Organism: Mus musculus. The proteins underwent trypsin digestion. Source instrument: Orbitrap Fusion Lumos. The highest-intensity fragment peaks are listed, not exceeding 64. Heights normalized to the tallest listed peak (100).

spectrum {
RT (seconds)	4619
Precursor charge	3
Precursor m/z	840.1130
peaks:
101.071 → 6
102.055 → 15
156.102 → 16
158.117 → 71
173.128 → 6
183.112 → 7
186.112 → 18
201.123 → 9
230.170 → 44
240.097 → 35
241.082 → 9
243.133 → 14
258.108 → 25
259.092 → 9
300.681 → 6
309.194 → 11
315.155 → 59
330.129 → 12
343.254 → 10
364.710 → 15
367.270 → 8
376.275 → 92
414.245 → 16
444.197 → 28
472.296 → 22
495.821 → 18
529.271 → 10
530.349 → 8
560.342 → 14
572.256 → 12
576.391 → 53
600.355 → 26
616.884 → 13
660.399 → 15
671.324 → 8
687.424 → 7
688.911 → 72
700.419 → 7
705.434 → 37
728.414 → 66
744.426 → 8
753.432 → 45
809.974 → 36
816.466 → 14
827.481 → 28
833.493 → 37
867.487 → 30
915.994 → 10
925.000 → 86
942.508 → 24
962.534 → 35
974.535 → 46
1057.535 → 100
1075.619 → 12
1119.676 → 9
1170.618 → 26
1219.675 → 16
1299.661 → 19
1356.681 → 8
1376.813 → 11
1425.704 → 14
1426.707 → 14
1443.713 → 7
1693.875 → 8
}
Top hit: [+229.1629]-LEQQVDDLEGSLEQEK[+72.0211]K[+229.1629] 75%
Marked peaks: {"b7": 1057.535, "y1": 376.275, "b4": 728.414, "y2": 576.391, "whole tag": 230.170, "y4": 833.493, "y3": 705.434, "y5": 962.534, "int EQ-H2O": 240.097, "b5": 827.481, "b8": 1170.618, "b3": 600.355, "int EQ": 258.108, "b6": 942.508, "b2": 472.296, "b9": 1299.661, "y8": 1219.675, "imm(E)": 102.055, "y4-NH3": 816.466, "b11-H2O iso1": 1426.707, "b11-H2O": 1425.704, "int LE": 243.133, "y6": 1075.619, "int VDD": 330.129, "b1": 343.254, "int SL": 201.123, "b10": 1356.681, "y3-H2O": 687.424, "b11": 1443.713, "a4": 700.419, "int SL-H2O": 183.112, "imm(Q)": 101.071, "int SL-CO": 173.128}